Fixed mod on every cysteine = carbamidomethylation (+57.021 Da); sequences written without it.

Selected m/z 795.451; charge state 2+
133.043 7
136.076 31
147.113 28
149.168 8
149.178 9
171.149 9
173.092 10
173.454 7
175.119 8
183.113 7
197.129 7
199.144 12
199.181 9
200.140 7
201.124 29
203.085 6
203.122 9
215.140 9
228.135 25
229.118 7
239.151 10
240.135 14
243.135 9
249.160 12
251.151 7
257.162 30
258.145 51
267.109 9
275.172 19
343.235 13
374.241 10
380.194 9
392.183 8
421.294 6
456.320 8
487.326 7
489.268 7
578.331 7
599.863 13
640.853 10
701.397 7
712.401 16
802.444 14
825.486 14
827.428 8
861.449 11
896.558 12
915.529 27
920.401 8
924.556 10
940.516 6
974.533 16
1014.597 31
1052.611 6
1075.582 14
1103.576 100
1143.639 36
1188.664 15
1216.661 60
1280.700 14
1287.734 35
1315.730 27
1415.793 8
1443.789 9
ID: LYDIREALELVQK (near certain, 99%)
Molecular formula: C72H120N18O22; Intensity explained: 50%; Backbone bonds with an ion: 7 of 12; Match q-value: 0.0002; Protein: Large ribosomal subunit protein uL1 (rplA, Q8RHI3); Position in protein: 21-33; Species: Fusobacterium nucleatum; Observed mass: 1588.887 Da
Peak labels: Y immonium 136.076; y1 147.113; a2 249.160; y2-H2O 257.162; y2-NH3 258.145; y2 275.172; y3 374.241; b3 392.183; y4 487.326; y10^2+ 599.863; b7 861.449; b8 974.533; a9 1075.582; b9 1103.576; a10 1188.664; b10 1216.661; a11 1287.734; b11 1315.730; a12 1415.793; b12 1443.789

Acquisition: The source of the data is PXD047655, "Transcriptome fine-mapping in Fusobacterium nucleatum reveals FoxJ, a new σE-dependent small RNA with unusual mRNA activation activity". Origin (species): Fusobacterium nucleatum subsp. nucleatum ATCC 23726. Sample conditions: strain: ATCC 23726; material: cells; genome: NZ_CP028109.1. Cleaved with trypsin. Recorded with HCD fragmentation (instrument: Orbitrap Fusion).